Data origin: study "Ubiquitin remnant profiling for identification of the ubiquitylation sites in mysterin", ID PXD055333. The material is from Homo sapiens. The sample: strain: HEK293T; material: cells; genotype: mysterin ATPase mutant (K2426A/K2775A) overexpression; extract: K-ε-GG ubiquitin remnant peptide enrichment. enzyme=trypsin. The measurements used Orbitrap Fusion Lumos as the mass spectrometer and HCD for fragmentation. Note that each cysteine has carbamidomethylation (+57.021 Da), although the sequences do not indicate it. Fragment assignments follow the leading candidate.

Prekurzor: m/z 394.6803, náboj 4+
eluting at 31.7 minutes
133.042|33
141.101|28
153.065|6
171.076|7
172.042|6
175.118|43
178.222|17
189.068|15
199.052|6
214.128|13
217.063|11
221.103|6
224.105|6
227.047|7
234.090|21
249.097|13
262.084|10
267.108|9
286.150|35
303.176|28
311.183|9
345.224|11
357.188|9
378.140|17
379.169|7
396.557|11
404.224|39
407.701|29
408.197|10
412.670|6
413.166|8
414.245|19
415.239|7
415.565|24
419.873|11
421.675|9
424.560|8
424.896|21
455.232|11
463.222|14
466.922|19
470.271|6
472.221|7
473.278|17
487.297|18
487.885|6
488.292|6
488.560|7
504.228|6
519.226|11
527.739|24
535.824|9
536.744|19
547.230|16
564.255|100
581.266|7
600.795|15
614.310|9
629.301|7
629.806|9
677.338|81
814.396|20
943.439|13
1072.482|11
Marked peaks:
175.118	y1 +R
303.176	y2 +Q
404.224	y3 +T
564.255	y4 +C
677.338	y5 +L
814.396	y6 +H
407.701	y6^2
943.439	y7 +E
472.221	y7^2
1072.482	y8 +E
536.744	y8^2
262.084	b2 +CT
286.150	y2-NH3
547.230	y4-NH3
463.222	y7-H2O^2
527.739	y8-H2O^2
133.042	a1
234.090	a2
249.097	int. EH-H2O
267.108	int. EH
Sequences that fit:
* CTK(gg)EEHLCTQR	very strong, 99%
Modifications: a diglycine remnant of ubiquitin on K3
Molecular formula: C61H102N22O23S2
Precursor mass error: -0.5 ppm
Matched intensity: 54%
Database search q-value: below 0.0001
Protein's organism: Homo sapiens
Measured neutral mass: 1574.692 Da
Stretches of unproven order: C1-T2